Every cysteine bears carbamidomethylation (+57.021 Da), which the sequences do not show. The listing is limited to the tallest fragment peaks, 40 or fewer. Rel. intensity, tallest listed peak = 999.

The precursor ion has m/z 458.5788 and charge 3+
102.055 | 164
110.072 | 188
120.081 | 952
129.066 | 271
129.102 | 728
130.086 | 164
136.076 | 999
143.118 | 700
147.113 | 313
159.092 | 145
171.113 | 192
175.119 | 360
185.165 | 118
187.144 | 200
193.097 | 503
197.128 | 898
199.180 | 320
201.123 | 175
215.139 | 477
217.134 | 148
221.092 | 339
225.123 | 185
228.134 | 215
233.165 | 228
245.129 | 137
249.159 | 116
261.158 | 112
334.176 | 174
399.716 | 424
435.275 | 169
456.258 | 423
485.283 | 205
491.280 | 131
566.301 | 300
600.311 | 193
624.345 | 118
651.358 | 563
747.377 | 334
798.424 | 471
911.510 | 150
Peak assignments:
mz,ion
136.076,Imm-Y
120.081,Imm-F
143.118,internal IG-CO
651.358,y5
193.097,internal GY-CO
215.139,a2
798.424,y6
399.716,y6²⁺
456.258,y7²⁺
175.119,y1
221.092,internal GY
566.301,y9²⁺
233.165,internal LF-CO
600.311,b10²⁺
171.113,internal IG
225.123,b2-H2O
334.176,internal IGY
102.055,a1
911.510,y7
261.158,internal LF
Top hit: EIGYLFGQYKR
Confidence: 99%
Mods: none; Chemical formula: C65H96N16O17; Intensity explained: 61%; Cleavages seen: 5 of 10; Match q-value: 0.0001; Order taken from the database: E1-I2, G3-Y4, G7-K10

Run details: Protease: trypsin.